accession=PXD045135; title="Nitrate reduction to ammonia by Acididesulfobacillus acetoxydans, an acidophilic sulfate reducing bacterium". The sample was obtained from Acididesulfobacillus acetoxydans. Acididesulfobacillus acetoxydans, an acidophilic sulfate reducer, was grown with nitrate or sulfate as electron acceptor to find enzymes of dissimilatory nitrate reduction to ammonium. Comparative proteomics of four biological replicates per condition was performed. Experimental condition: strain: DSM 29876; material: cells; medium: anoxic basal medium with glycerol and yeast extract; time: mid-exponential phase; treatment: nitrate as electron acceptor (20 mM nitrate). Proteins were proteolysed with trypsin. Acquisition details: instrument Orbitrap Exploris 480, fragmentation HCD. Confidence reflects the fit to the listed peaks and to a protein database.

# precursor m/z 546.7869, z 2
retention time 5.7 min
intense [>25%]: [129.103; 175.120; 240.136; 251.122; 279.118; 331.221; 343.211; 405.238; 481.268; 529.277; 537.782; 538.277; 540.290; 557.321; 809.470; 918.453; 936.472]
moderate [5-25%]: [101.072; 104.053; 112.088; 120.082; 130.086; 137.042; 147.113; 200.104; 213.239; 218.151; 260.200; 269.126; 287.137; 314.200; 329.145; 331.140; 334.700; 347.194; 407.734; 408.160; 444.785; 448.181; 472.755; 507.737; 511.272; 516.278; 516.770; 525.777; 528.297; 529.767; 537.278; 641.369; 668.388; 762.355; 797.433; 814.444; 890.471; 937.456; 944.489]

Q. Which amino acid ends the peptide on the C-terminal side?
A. R = arginine.

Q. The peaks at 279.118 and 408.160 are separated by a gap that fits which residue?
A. Spacing 129.042 -> glutamate (E), residue mass 129.043.

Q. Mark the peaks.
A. {"y1": 175.120, "y2": 331.221, "y4": 557.321, "y5++": 343.211, "y6++": 407.734, "y7++": 481.268, "b2": 279.118, "b3": 408.160, "b6": 762.355, "b7": 918.453, "y2-NH3": 314.200, "y4-NH3": 540.290, "y5-NH3": 668.388, "y5-NH3++": 334.700, "y6-NH3": 797.433, "y7-NH3": 944.489, "y7-NH3++": 472.755, "a2": 251.122, "precursor-H2O++": 537.782, "precursor-NH3++": 538.277, "imm M": 104.053, "imm R-NH3": 112.088, "imm F": 120.082}

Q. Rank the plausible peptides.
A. MFEKPERR
Estimated confidence: almost certain

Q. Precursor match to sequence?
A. The expected m/z is 546.7846, making the error +4.3 ppm.

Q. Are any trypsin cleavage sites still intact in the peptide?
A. 1, namely after R7.